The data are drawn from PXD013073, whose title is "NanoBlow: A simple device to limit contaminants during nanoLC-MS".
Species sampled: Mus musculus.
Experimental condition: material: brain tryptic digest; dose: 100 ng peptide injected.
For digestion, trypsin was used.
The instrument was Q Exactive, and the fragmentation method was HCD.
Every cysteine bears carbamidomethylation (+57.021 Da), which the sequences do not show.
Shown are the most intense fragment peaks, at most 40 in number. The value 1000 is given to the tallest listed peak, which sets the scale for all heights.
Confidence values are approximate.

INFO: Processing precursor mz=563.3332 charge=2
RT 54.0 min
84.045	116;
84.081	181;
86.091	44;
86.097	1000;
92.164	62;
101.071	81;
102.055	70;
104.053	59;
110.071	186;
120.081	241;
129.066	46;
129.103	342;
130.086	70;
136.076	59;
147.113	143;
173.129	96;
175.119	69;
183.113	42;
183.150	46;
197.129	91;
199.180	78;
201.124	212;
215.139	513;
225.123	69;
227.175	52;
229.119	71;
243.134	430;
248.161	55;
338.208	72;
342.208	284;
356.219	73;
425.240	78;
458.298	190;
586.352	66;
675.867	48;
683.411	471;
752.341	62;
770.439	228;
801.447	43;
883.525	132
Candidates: {"ELLSPGAPLTK": "confident"}
Modifications: none
Molecular formula: C51H88N12O16
Monoisotopic mass: 1124.6441 Da
Error: +6.9 ppm
Explained intensity: 83%
Protein's organism: Mus musculus
Residues whose order the peaks leave open: E1-L2, G6-A7, P8-L9
Peak identities:
ion	m/z
immonium E-H2O	84.045
immonium K-NH3	84.081
immonium L/I	86.097
internal GA-CO	101.071
a1	102.055
internal GA	129.066
y1-H2O	129.103
y1-NH3	130.086
y1	147.113
internal LS-CO	173.129
internal LS-H2O	183.113
internal LL-CO	199.180
internal LS	201.124
a2	215.139
b2-H2O	225.123
internal LL	227.175
b2	243.134
y2	248.161
b3-H2O	338.208
y7^2+	342.208
b3	356.219
b4-H2O	425.240
y4	458.298
y6	586.352
y7	683.411
y8	770.439
y9	883.525